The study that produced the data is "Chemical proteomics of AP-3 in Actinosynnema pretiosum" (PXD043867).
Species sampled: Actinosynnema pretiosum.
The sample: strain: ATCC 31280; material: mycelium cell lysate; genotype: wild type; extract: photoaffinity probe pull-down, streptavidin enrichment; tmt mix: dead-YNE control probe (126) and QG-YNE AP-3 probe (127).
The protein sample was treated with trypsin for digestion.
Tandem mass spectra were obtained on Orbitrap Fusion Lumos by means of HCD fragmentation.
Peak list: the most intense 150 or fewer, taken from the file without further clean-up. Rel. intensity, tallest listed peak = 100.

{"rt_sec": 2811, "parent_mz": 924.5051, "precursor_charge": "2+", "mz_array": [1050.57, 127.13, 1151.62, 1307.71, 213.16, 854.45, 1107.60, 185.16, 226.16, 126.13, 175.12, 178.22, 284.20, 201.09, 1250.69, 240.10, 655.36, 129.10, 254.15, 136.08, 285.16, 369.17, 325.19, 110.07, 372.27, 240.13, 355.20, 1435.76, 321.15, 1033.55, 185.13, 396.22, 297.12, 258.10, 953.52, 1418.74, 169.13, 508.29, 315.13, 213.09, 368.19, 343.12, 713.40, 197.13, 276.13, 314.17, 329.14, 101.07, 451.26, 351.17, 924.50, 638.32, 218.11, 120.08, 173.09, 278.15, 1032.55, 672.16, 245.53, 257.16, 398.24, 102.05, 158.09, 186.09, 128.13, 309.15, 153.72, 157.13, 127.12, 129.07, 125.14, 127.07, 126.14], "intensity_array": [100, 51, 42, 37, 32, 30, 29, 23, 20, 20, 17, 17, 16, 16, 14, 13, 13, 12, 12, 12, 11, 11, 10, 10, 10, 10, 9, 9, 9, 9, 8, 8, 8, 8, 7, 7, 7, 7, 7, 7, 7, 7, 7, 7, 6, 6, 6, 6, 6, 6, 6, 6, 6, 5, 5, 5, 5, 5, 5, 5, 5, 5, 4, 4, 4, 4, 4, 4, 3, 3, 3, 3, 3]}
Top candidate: VLAEQGVTPVGAAFGLYR
Conf.: 0.99
Molecular formula: C85H134N22O24
Mass error: +0.8 ppm
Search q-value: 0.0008
Protein match: GyrI-like domain-containing protein (KCV87_25030, A0AA45L4B9)
Location: 41-58
Protein's organism: Actinosynnema pretiosum
Precursor neutral mass: 1846.996 Da
Ions assigned: imm. Q = 101.07, imm. E = 102.05, imm. F = 120.08, internal GA = 129.07, imm. Y = 136.08, internal LA-CO = 157.13, y1-NH3+ = 158.09, internal PV-CO = 169.13, internal AE-CO = 173.09, y1+ = 175.12, internal LA = 185.13, a2+ = 185.16, internal QG = 186.09, internal PV = 197.13, internal AE = 201.09, b2+ = 213.16, internal PVG = 254.15, internal AFG = 276.13, b3+ = 284.20, internal QGV = 285.16, internal EQG-H2O = 297.12, internal LAE = 314.17, internal EQG = 315.13, y2-NH3+ = 321.15, internal PVGA = 325.19, internal AEQ = 329.14, internal PVGAA = 396.22, y3+ = 451.26, y4+ = 508.29, y5-NH3+ = 638.32, y5+ = 655.36, y8+ = 854.45, precursor++ = 924.50, y9+ = 953.52, y10+ = 1050.57, y11+ = 1151.62, y12+ = 1250.69, y13+ = 1307.71, y14-NH3+ = 1418.74, y14+ = 1435.76